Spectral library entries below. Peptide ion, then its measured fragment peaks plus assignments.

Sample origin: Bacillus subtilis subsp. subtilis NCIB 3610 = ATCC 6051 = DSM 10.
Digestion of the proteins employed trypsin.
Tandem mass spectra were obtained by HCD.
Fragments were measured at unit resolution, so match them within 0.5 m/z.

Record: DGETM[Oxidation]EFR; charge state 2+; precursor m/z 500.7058
215.12; 13
225.20; 13
238.07; 14
256.14; 16
267.81; 16
283.99; 20 "b3-H2O"
302.19; 28 "b3"
322.19; 71 "y2"
341.26; 13
342.12; 16
350.36; 28 "y5++"
355.26; 12
360.29; 13
364.88; 20
373.60; 23
378.31; 12
385.03; 14
396.80; 22
421.87; 26
427.27; 13
433.15; 17 "y3-H2O"
434.59; 40
441.96; 19
451.07; 100 "y3"
459.52; 15
466.24; 13
482.37; 28
483.21; 40
484.30; 20
491.57; 21 "precursor-H2O++"
492.28; 22
534.17; 37
598.26; 61 "y4"
635.17; 97
636.15; 28
699.22; 96 "y5"
700.14; 27 "y5 iso1"
746.21; 12
764.16; 13
828.26; 14 "y6"
Assignment confidence: 99%

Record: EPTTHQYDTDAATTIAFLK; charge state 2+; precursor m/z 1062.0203
258.11; 15
260.20; 43 "y2"
407.24; 42 "y3"
478.24; 46 "y4"
479.26; 21
520.11; 23
530.07; 13
548.21; 30 "b5-H2O"
549.19; 13 "b5-H2O iso1"
565.11; 20
566.15; 27 "b5"
585.86; 20
621.40; 23
630.51; 19 "b11++"
657.00; 18
666.19; 15 "a6"
676.29; 26 "b6-H2O"
677.21; 16
694.37; 16 "b6"
698.55; 18
740.20; 50
749.17; 79
758.18; 31
805.78; 25
835.34; 26
836.34; 15
839.26; 15 "b7-H2O"
848.42; 31 "y15++"
898.91; 13
935.42; 13 "y9"
947.94; 17
954.16; 16
955.28; 17 "b8-NH3"
998.06; 15
1044.35; 13
1045.15; 19
1053.38; 100 "precursor-H2O++"
1054.01; 92
1170.45; 14 "b10-H2O"
1171.47; 13
Assignment confidence: 99%

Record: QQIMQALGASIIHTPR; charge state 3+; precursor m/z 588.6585
217.18; 10
239.15; 16 "b2-H2O"
240.17; 31 "b2-NH3"
255.62; 20 "y4++"
257.19; 17 "b2"
260.16; 18
272.18; 20 "y2"
312.33; 14
325.22; 19
331.14; 14
352.20; 10 "b3-H2O"
353.16; 48 "b3-NH3"
373.24; 33 "y3"
412.49; 16 "y7++"
426.84; 11 "b8-H2O++"
447.90; 10 "y8++"
476.32; 34 "y9++"
484.16; 10 "b4-NH3"
510.24; 45 "y4"
511.26; 10 "y4 iso1"
533.01; 27 "y10++"
568.53; 42 "y11++"
576.91; 17
582.77; 72 "precursor-H2O+++"
611.25; 11 "b5-H2O"
623.62; 100 "y5 or y12-H2O++"
632.51; 24 "y12++"
682.20; 22 "b6-H2O"
683.26; 15
698.04; 33 "y13++"
736.31; 17 "y6"
744.99; 11
754.60; 19 "y14++"
823.39; 28 "y7"
824.43; 9 "y7 iso1"
894.47; 11 "y8"
951.43; 52 "y9"
952.57; 21 "y9 iso1"
1064.56; 14 "y10"
1135.64; 11 "y11"
Assignment confidence: 99%

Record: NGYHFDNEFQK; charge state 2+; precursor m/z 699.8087
225.24; 23
240.21; 38
257.08; 55 "y2-H2O"
258.16; 100
275.02; 58 "y2"
276.33; 76
285.23; 76
301.05; 24
335.22; 23 "b3"
371.31; 28
387.01; 24
410.30; 25
422.19; 35 "y3"
427.22; 22
444.11; 23 "a4"
455.08; 23 "b4-NH3"
466.94; 22
472.12; 59 "b4"
524.37; 25
532.68; 52 "y8++"
533.51; 38
585.58; 25
615.22; 28
619.03; 28 "b5"
642.76; 40 "y10++"
665.19; 44 "y5"
682.50; 44
691.40; 44
734.30; 24 "b6"
744.35; 28
848.25; 23 "b7"
872.40; 26
927.42; 84 "y7"
928.41; 26 "y7 iso1"
941.90; 25
960.18; 33
977.46; 78 "b8"
985.47; 22
1064.42; 40 "y8"
1065.48; 30 "y8 iso1"
Assignment confidence: 99%

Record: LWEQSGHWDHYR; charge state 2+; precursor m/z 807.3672
215.05; 16
227.11; 25
271.29; 16
272.14; 65 "a2"
288.13; 18
289.17; 22
300.22; 59 "b2"
316.01; 27
317.26; 17
338.20; 20 "y2"
429.26; 15 "b3"
430.08; 17
444.06; 26
445.18; 15
446.05; 16
457.43; 16
475.18; 100 "y3"
476.12; 35 "y3 iso1"
486.21; 20
491.99; 18
501.14; 24
519.15; 25
529.26; 30 "a4 or y8++"
530.25; 16
573.28; 18
584.40; 16
590.14; 25 "y4"
649.14; 25
661.33; 17
698.30; 18
750.83; 49 "y11++"
776.26; 29 "y5"
789.42; 67
790.32; 26
810.50; 20
970.27; 30 "y7"
1057.33; 43 "y8"
1058.31; 17 "y8 iso1"
1139.32; 23 "b9"
1186.43; 17
Assignment confidence: 99%

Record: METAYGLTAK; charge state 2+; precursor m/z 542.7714
213.09; 5
215.10; 6
218.18; 11 "y2"
233.08; 91 "a2"
234.01; 10
235.16; 7
243.02; 5 "b2-H2O"
244.03; 6 "b2-NH3"
261.10; 62 "b2"
272.14; 6
298.20; 6
319.23; 32 "y3"
325.19; 7
344.09; 12 "b3-H2O"
362.16; 17 "b3"
368.97; 6
393.16; 6
403.91; 8 "y8-H2O++"
412.70; 27 "y8++"
415.16; 7
417.11; 6
432.21; 8 "y4"
478.12; 6
489.18; 39 "y5"
490.14; 9 "y5 iso1"
506.17; 7
525.26; 10
533.84; 10 "precursor-H2O++"
652.20; 52 "y6"
653.16; 16
687.28; 17
723.33; 33 "y7"
724.33; 10 "y7 iso1"
806.37; 8 "y8-H2O"
823.69; 7
824.42; 100 "y8"
825.38; 28 "y8 iso1"
935.44; 14 "y9-H2O"
953.41; 28 "y9"
954.38; 9 "y9 iso1"
Assignment confidence: 99%